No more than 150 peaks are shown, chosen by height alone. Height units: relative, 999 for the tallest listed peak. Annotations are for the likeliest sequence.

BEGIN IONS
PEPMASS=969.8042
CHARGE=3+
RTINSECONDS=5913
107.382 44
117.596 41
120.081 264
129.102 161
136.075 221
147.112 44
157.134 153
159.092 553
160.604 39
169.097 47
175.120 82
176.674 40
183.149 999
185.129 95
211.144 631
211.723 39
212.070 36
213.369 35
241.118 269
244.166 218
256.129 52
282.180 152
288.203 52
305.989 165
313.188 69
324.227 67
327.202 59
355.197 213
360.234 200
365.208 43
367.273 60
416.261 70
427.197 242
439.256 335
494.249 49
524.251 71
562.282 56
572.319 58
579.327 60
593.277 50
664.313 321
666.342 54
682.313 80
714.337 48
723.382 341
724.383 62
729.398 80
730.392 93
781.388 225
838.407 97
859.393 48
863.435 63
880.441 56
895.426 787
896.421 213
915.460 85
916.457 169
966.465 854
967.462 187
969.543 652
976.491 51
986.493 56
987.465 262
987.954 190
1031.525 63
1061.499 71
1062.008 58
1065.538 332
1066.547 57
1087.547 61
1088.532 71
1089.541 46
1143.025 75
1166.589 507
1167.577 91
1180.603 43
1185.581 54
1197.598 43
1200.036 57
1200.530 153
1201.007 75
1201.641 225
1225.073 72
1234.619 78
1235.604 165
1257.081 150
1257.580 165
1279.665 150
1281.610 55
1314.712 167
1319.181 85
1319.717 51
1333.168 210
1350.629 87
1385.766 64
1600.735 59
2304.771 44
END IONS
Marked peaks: [(120.081, "immonium F"), (129.102, "y1-H2O"), (136.075, "immonium Y"), (147.112, "y1"), (157.134, "a2"), (185.129, "b2"), (282.180, "b3"), (360.234, "y3"), (494.249, "y10^2"), (572.319, "y5"), (730.392, "y7"), (916.457, "y9"), (987.954, "y18^2"), (1061.499, "y19^2"), (1062.008, "y19^2 13C"), (1088.532, "y11"), (1089.541, "y11 13C"), (1143.025, "y20^2"), (1200.530, "y21^2"), (1225.073, "y22-CH4SO^2"), (1235.604, "y12"), (1257.081, "y22^2"), (1257.580, "y22^2 13C"), (1350.629, "y13"), (1600.735, "y15")]
Peptide call: IAPIIDYFNLM[Oxidation]SYDFTAGETGPN[Deamidated]GRK
Assignment confidence: 0.98
Mods: oxidation on M11 and deamidation on N23
Monoisotopic mass: 2906.3797 Da
Error: +3.8 ppm
Matched intensity: 20%
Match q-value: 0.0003
Taxon: Clostridioides difficile
Observed mass: 2906.391 Da
Residues the ladder does not order: I1-A2, N9-M11, S12-Y13, G18-E19, T20-G21, P22-N23, G24-R25

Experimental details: The specimen is from Clostridioides difficile 630. The sample: strain: 630; material: spores; extract: total spore proteins, urea 8 M. The proteins were cleaved with trypsin. Note that the data were acquired on Q Exactive HF with HCD fragmentation.